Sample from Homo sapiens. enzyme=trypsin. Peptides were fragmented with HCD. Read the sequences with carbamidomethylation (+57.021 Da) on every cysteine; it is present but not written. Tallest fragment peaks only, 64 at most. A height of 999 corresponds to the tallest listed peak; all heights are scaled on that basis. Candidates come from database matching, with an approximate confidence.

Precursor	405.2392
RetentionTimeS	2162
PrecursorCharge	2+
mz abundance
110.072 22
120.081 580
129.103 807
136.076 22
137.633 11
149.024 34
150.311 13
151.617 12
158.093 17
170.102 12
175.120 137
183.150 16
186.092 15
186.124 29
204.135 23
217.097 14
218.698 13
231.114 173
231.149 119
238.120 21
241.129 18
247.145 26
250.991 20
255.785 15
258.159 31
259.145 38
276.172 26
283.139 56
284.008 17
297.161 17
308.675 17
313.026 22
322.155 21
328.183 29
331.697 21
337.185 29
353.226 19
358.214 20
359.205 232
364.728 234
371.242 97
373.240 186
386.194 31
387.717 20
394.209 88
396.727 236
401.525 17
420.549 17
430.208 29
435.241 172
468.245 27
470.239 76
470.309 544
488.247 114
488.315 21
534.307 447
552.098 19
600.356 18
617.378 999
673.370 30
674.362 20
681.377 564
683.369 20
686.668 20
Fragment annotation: [(120.08, "imm F"), (158.09, "y1-NH3"), (175.12, "y1"), (247.15, "int FV"), (258.16, "b2-H2O"), (259.15, "b2-NH3"), (276.17, "b2"), (322.16, "y2"), (358.21, "b3-NH3"), (371.24, "y3-CH4SO"), (373.24, "p-CH4SO^2+"), (396.73, "p-NH3^2+"), (435.24, "y3"), (470.31, "b4-H2O"), (534.31, "y4"), (617.38, "y5-CH4SO"), (681.38, "y5")]
ID: KFVLM(ox)R - 99%
Theoretical neutral mass: 808.4629 Da | Mass error: +1.1 ppm | Bonds covered: 5 of 5 | Measured neutral mass: 808.464 Da